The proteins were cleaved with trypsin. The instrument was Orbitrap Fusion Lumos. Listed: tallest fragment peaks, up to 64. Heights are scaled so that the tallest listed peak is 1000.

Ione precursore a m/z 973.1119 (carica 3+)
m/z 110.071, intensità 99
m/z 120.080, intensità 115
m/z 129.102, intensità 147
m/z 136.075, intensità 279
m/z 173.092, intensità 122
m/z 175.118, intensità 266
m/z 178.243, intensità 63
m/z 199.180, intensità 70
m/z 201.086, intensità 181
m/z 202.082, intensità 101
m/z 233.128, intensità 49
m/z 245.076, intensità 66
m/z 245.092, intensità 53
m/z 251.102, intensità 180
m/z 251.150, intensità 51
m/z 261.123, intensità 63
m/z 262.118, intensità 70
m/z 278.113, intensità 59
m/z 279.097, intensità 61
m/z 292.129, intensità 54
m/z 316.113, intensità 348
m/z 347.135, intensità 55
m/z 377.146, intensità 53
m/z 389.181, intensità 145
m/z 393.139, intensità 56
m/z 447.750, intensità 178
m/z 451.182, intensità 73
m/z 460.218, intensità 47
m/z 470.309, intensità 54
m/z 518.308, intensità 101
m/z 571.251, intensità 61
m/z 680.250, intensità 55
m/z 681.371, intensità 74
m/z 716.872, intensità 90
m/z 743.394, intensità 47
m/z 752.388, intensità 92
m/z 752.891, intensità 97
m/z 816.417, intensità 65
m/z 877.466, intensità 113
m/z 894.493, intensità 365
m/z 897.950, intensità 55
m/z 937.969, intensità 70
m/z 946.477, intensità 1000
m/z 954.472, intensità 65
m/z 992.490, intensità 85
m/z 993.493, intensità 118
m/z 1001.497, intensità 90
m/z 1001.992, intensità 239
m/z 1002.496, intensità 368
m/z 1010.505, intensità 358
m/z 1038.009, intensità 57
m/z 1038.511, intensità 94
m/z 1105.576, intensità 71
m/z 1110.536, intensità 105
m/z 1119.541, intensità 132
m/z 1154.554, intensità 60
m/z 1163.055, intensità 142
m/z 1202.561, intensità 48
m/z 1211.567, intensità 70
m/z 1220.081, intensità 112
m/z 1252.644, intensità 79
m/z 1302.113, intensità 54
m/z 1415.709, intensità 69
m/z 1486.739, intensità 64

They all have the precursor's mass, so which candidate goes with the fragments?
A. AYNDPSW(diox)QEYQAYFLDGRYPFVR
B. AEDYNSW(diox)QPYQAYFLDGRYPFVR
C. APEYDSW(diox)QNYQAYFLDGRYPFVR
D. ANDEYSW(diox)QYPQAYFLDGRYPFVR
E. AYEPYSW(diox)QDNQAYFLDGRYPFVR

Option: B; peptide: AEDYNSW(diox)QPYQAYFLDGRYPFVR. Count of matched b and y ions: 9 for A, 17 for B, 9 for C, 13 for D and 8 for E.

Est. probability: 90%
Ions assigned: 120.080 [F immonium] | 136.075 [Y immonium] | 173.092 [a_2] | 175.118 [y_1] | 201.086 [b_2] | 202.082 [internal NS] | 233.128 [internal PY-CO] | 245.076 [internal ED] | 251.102 [internal DY-CO] | 261.123 [internal PY] | 278.113 [internal YN] | 279.097 [internal DY] | 292.129 [internal YQ] | 316.113 [b_3] | 347.135 [internal W(diox)Q] | 389.181 [internal QPY] | 393.139 [internal DYN] | 447.750 [y_7²⁺] | 460.218 [internal PYQA] | 518.308 [y_4] | 680.250 [b_6] | 681.371 [y_5] | 716.872 [y_11²⁺] | 752.388 [y_12²⁺] | 752.891 [y_12²⁺+i] | 816.417 [y_13²⁺] | 877.466 [y_7-NH3] | 894.493 [y_7] | 897.950 [y_14²⁺] | 937.969 [y_15-NH3²⁺] | 946.477 [y_15²⁺] | 992.490 [y_8-NH3] | 1001.497 [y_16-H2O²⁺] | 1001.992 [y_16-NH3²⁺] | 1002.496 [y_16-NH3²⁺+i] | 1010.505 [y_16²⁺] | 1105.576 [y_9-NH3] | 1110.536 [y_17-H2O²⁺] | 1119.541 [y_17²⁺] | 1163.055 [y_18²⁺] | 1211.567 [y_19-NH3²⁺] | 1220.081 [y_19²⁺] | 1252.644 [y_10-NH3] | 1415.709 [y_11-NH3] | 1486.739 [y_12-NH3]